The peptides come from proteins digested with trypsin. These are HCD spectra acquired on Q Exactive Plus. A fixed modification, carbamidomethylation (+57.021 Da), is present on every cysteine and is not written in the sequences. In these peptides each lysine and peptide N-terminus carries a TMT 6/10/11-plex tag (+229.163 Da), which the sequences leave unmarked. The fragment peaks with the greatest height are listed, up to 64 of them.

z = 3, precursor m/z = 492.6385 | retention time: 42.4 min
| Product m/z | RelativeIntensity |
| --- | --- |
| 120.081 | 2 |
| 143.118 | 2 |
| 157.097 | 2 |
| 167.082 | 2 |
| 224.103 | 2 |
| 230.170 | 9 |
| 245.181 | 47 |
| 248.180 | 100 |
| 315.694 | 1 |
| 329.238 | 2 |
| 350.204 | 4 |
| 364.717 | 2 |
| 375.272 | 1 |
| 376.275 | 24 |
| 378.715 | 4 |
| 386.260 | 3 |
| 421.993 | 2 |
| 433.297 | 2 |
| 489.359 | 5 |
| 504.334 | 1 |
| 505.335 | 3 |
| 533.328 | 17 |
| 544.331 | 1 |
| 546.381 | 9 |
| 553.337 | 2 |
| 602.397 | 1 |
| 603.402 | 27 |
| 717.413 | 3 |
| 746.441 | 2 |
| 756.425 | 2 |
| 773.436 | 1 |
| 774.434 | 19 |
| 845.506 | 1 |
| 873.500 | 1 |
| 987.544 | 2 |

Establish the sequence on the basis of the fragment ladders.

The precursor sits at m/z 492.6385 with charge 3+, so the neutral mass is 1474.894 Da.

Series: y; read from: C-terminus; start: water plus a proton (19.018):
y1 376.275: +357.257 = K(+229.16)
y2 489.359: +113.084 = L/I
y3 546.381: +57.022 = G
y4 603.402: +57.021 = G
MH+ exceeds the last y ion by 872.50, corresponding to unidentified residues

b ladder from the N-terminus, baseline proton = 1.007:
b1 329.238: +328.231 = V with the terminal +229.16
b2 386.260: +57.022 = G
b3 533.328: +147.068 = F
b5 717.413: +184.085 = possibly P + S
b6 774.434: +57.021 = G
b7 873.500: +99.066 = V
b 987.544: +114.044 = a mass that would fit N, or G + G
How far from the last b ion to MH+ minus water? 470.35 = possibly K(+229.16) + L/I

So far the sequence reads VGF{184.085}GVGGLK, with masses in place of the unread parts. Mass does not tell L from I, so L stands for either.

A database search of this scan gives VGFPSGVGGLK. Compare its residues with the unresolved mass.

PS weighs 184.085, for the gap of 184.085.
Calculated mass 1474.891 Da; observed 1474.894 Da.

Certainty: high, 99%
Peaks accounted for: 120.081 F immonium | 157.097 int(GV) | 230.170 intact tag | 245.181 y2++ | 329.238 b1 | 376.275 y1 | 386.260 b2 | 489.359 y2 | 505.335 a3 | 533.328 b3 | 546.381 y3 | 603.402 y4 | 717.413 b5 | 746.441 a6 | 756.425 b6-H2O | 774.434 b6 | 845.506 a7 | 873.500 b7 | 987.544 b9